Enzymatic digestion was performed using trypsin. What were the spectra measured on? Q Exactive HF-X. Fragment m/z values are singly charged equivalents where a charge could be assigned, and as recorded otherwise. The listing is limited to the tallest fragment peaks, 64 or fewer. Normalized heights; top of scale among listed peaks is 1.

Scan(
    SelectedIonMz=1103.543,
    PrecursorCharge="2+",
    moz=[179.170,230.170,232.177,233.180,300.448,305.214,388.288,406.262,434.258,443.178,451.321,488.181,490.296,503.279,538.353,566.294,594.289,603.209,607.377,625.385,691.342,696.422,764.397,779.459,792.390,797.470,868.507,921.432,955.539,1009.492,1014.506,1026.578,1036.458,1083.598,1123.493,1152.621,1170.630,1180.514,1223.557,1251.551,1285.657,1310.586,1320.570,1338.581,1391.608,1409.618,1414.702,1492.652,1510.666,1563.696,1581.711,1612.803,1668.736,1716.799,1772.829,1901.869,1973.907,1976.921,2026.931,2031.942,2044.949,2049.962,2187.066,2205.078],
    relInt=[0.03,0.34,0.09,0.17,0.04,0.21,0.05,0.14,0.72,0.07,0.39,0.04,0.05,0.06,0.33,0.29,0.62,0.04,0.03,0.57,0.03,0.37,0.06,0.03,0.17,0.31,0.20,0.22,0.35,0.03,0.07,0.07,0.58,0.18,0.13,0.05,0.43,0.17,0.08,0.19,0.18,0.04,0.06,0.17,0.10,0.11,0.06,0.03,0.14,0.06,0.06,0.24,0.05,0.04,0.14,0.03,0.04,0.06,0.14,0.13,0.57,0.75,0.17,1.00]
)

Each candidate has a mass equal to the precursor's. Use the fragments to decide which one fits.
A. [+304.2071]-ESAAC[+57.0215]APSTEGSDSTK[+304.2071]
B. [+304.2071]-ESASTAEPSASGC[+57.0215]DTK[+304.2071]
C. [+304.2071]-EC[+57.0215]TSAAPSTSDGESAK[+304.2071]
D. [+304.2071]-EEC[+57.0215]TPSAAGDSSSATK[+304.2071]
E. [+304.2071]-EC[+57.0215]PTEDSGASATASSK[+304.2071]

Choice E, [+304.2071]-EC[+57.0215]PTEDSGASATASSK[+304.2071].

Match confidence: 99%
Assigned peaks: [(305.214, "intact tag"), (406.262, "a1"), (434.258, "b1"), (443.178, "internal PTED"), (451.321, "y1"), (488.181, "internal C[+57.0215]PTE"), (538.353, "y2"), (566.294, "a2"), (594.289, "b2"), (607.377, "y3-H2O"), (625.385, "y3"), (691.342, "b3"), (696.422, "y4"), (764.397, "a4"), (779.459, "y5-H2O"), (792.390, "b4"), (797.470, "y5"), (868.507, "y6"), (921.432, "b5"), (955.539, "y7"), (1026.578, "y8"), (1036.458, "b6"), (1083.598, "y9"), (1123.493, "b7"), (1152.621, "y10-H2O"), (1170.630, "y10"), (1180.514, "b8"), (1223.557, "a9"), (1251.551, "b9"), (1285.657, "y11"), (1310.586, "a10"), (1320.570, "b10-H2O"), (1338.581, "b10"), (1391.608, "b11-H2O"), (1409.618, "b11"), (1414.702, "y12"), (1492.652, "b12-H2O"), (1510.666, "b12"), (1563.696, "b13-H2O"), (1581.711, "b13"), (1612.803, "y14"), (1668.736, "b14"), (1772.829, "y15")]